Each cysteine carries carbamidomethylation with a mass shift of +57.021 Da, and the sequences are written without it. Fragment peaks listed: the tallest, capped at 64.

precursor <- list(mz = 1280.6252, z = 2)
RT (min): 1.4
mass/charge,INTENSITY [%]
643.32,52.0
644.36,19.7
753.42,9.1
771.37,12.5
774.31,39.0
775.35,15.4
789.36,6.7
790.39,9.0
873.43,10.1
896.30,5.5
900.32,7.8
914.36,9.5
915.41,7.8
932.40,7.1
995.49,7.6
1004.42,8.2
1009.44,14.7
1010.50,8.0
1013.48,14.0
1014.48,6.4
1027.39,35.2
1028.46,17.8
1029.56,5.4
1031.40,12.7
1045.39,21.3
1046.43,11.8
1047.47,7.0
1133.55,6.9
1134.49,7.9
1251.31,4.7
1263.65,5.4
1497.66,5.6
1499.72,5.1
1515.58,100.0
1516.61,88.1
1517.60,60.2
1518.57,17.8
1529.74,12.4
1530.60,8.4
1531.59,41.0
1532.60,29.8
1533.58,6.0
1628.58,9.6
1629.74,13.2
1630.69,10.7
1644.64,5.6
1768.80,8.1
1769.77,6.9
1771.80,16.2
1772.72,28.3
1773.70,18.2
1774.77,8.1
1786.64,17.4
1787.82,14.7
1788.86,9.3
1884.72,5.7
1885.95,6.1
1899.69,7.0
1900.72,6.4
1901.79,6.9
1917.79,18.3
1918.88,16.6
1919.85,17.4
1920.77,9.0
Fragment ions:
* 643.32 = y6
* 774.31 = y7 +M
* 873.43 = y8 +V
* 1004.42 = y9 +M
* 1133.55 = y10 +E
* 1515.58 = y14
* 1628.58 = y15 +L
* 1771.80 = y16 +E(+14.02)
* 1884.72 = y17 +I
* 789.36 = b8
* 932.40 = b9 +E(+14.02)
* 1045.39 = b10 +L
* 1786.64 = b17
* 1917.79 = b18 +M
* 1497.66 = y14-H2O
* 771.37 = b8-H2O
* 914.36 = b9-H2O
* 1027.39 = b10-H2O
* 1768.80 = b17-H2O
* 1899.69 = b18-H2O
* 644.36 = y6 13C
* 775.35 = y7 13C
* 1028.46 = b10-H2O 13C
* 1046.43 = b10 13C
* 1516.61 = y14 13C
* 1787.82 = b17 13C
* 1900.72 = b18-H2O 13C
* 1918.88 = b18 13C
Peptide candidates: {"TTDVTGTIE(+14.02)LPEGVEMVMPGDNIK": "40%"}
Measured neutral mass: 2559.236 Da

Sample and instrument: Digestion was done with trypsin. The instrument used was LTQ Orbitrap Velos. The fragment scans are low resolution (about ±0.5 m/z).